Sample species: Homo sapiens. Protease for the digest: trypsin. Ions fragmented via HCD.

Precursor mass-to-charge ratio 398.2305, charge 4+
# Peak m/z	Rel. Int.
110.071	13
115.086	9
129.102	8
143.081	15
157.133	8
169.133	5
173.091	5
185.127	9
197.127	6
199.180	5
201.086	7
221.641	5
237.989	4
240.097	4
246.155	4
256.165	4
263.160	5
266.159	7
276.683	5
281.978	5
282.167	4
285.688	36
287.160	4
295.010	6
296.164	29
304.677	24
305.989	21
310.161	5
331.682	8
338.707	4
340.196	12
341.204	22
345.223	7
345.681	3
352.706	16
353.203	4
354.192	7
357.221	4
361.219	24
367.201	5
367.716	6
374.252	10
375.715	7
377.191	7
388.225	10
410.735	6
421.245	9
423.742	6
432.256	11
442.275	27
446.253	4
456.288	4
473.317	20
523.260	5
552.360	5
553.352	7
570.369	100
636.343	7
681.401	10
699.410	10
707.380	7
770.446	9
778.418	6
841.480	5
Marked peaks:
y3: 374.252
y4: 473.317
y5: 570.369
y5^2: 285.688
y6: 699.410
y7: 770.446
y8: 841.480
y8^2: 421.245
b2: 266.159
b4: 523.260
b5: 636.343
b7^2: 410.735
b8^2: 446.253
y1-H2O: 129.102
y3-NH3: 357.221
y4-NH3: 456.288
y6-H2O: 681.401
y6-H2O^2: 341.204
b3-H2O: 377.191
b5-NH3^2: 310.161
int AA-CO: 115.086
int AA: 143.081
int LA-CO: 157.133
int PV-CO: 169.133
int AE-CO: 173.091
int LA: 185.127
int PV: 197.127
int AE: 201.086
int LAA: 256.165
imm. H: 110.071
Peptide matches: {"HKEQLLAAEPVRAK": "99%"}
Elemental formula: C70H120N22O20
Monoisotopic mass: 1588.9049 Da
Precursor mass error: -7.6 ppm
Observed mass: 1588.893 Da
Order taken from the database: H1-K2, E3-Q4, R12-K14